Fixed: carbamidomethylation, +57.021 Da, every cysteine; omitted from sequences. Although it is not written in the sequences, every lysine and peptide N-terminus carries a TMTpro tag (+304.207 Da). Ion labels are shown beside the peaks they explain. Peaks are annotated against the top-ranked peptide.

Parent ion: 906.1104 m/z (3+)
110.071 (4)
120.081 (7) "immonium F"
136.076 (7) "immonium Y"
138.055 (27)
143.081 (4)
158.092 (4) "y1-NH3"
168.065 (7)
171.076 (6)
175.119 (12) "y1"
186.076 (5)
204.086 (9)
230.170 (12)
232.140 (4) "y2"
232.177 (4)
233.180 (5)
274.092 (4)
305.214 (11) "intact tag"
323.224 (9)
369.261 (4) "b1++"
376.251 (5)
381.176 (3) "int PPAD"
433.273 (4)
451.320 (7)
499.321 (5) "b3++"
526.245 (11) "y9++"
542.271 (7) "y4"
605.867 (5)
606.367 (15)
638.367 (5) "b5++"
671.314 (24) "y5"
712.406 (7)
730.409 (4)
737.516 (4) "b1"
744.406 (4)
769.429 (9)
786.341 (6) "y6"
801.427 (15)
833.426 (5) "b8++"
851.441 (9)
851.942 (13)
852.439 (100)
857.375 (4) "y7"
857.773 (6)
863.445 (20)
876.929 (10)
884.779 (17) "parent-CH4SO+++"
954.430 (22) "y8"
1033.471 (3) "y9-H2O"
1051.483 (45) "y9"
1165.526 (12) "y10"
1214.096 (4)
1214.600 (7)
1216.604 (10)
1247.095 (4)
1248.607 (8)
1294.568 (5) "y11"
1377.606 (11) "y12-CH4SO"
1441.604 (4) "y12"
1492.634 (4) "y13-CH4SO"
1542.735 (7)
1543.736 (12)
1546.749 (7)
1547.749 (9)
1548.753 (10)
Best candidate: KM(+15.99)LYDM(+15.99)ENPPADEYFGR (high, 99%)
Mods: oxidation on M2 and oxidation on M6 | Formula: C108[13C]14H184N24[15N]4O37S2 | Theoretical neutral mass: 2715.3170 Da | Precursor mass error: -2.8 ppm | Backbone bonds with an ion: 13 of 16 | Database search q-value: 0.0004 | Protein: Lipoma-preferred partner (LPP, Q93052) | Location: 399-415 | Measured neutral mass: 2715.309 Da

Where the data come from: Sample: Homo sapiens. The protein sample was treated with trypsin for digestion. Spectra from Orbitrap Exploris 480, fragmentation method HCD.